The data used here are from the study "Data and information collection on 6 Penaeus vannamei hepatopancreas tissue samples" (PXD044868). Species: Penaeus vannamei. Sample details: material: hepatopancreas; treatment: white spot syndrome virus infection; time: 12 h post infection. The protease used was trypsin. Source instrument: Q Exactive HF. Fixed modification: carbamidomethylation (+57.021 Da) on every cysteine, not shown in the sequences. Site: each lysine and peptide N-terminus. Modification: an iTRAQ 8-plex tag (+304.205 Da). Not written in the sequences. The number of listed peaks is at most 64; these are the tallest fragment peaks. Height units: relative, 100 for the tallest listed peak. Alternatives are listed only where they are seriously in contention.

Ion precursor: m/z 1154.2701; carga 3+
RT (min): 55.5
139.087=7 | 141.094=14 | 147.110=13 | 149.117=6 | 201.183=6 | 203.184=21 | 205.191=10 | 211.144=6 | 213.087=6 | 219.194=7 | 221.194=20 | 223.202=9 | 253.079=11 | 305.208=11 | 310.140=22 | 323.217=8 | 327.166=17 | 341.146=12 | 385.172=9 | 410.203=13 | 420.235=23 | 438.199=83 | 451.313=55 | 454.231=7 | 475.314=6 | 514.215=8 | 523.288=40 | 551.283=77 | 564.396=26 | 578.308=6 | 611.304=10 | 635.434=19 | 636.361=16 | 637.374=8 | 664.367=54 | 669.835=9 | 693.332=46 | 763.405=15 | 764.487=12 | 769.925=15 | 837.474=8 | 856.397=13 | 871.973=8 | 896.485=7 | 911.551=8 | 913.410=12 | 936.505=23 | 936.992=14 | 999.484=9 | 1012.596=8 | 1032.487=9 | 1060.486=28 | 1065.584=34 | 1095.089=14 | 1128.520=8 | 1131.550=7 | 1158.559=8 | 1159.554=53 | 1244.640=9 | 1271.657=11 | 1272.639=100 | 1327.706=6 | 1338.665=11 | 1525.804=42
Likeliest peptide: DTGN(deam)YGFVLPPDQIIPTGEETFEALK
Certainty: firm
Chemical formula: C144[13C]14H242N34[15N]2O50
Calculated monoisotopic mass: 3459.7911 Da
Precursor error: -0.8 ppm
Intensity explained: 65%
Bond coverage: 16 of 25
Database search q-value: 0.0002
Protein: Carboxypeptidase B (C7M84_024973, A0A3R7SYN4)
Precursor neutral mass: 3459.788 Da
Order not shown by the fragments: T2-G3, P10-I15, P16-T17, G18-E20
Annotation: 1272.64 = b9, 438.20 = internal PPDQ, 551.28 = internal PPDQI, 451.31 = y1, 664.37 = y9^2, 1159.55 = b8, 693.33 = b4, 1525.80 = y11, 1060.49 = b7, 564.40 = y2, 420.24 = b1, 310.14 = internal PPD, 635.43 = y3, 763.41 = y11^2, 1095.09 = y17^2, 856.40 = b5, 764.49 = y4, 913.41 = b6, 341.15 = internal PDQ, 385.17 = internal PTGE, 1244.64 = a9, 1032.49 = a7, 514.22 = internal PTGEE, 1012.60 = y6, 911.55 = y5, 454.23 = internal PDQI, 578.31 = b3, 213.09 = internal PD, 1327.71 = y9, 211.14 = internal LP